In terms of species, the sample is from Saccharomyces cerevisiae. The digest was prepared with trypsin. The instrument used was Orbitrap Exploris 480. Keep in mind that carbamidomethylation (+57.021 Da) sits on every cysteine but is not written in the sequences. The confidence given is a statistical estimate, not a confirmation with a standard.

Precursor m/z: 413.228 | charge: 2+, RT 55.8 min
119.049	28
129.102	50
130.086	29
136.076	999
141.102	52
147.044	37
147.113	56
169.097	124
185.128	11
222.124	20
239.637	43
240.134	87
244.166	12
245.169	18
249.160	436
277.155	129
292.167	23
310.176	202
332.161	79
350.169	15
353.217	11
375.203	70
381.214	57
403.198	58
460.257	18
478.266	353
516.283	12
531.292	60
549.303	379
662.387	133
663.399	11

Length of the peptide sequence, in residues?
Residue count: 7.

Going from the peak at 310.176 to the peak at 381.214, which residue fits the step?
The gap is 71.038, which matches alanine (A), residue mass 71.037.

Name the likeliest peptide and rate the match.
1) YLAPAYK - very high

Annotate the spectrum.
y1-H2O: 129.102
y1-NH3: 130.086
imm Y: 136.076
int AP-CO: 141.102
y1: 147.113
int AP: 169.097
int LA: 185.128
y4²⁺: 239.637
int APA: 240.134
a2: 249.160
b2: 277.155
y2-H2O: 292.167
y2: 310.176
int PAY: 332.161
int LAPA: 353.217
y3: 381.214
int APAY: 403.198
y4-H2O: 460.257
y4: 478.266
b5: 516.283
y5: 549.303
y6: 662.387

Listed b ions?
b2 and b5.

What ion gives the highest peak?
The identity of the m/z 136.076 peak is imm Y: the immonium ion of tyrosine.